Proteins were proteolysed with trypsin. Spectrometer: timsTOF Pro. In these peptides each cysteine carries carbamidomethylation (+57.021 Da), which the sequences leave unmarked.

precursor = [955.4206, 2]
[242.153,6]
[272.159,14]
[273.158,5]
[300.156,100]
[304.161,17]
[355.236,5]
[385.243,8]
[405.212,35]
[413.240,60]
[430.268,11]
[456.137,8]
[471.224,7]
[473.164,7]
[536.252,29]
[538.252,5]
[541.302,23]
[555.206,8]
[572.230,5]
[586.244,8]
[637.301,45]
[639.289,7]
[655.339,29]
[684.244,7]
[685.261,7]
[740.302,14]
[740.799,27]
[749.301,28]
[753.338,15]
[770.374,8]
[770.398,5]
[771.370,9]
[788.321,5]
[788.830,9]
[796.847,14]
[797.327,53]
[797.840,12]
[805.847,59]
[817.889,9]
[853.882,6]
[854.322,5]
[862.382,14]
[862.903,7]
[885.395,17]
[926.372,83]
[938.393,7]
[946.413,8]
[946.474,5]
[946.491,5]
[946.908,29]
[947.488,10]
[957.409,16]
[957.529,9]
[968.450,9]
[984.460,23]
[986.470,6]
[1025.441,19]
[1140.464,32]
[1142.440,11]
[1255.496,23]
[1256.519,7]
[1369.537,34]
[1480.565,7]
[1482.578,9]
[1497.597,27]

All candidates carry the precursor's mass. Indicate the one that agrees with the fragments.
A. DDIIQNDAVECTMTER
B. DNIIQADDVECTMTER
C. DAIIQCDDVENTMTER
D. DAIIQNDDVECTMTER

DAIIQNDDVECTMTER, candidate D.

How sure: 99%
Peak identities: 300.16 (b3), 926.37 (y7), 413.24 (b4), 805.85 (y13++), 797.33 (y6), 637.30 (y5), 405.21 (y3), 1369.54 (y11), 1140.46 (y9), 536.25 (y4), 655.34 (b6), 946.91 (p-NH3++), 749.30 (y12++), 740.80 (y12-NH3++), 1497.60 (y12), 984.46 (b9), 1255.50 (y10), 541.30 (b5), 1025.44 (y8), 304.16 (y2), 885.40 (b8), 753.34 (b7-NH3), 862.38 (y14++), 272.16 (a3), 796.85 (y13-H2O++), 740.30 (y12-H2O++), 385.24 (a4), 946.41 (p-H2O++), 770.37 (b7), 473.16 (int QNDD), 685.26 (y11++), 1480.57 (y12-NH3), 1256.52 (b11-NH3), 853.88 (y14-NH3++), 355.24 (int IIQ)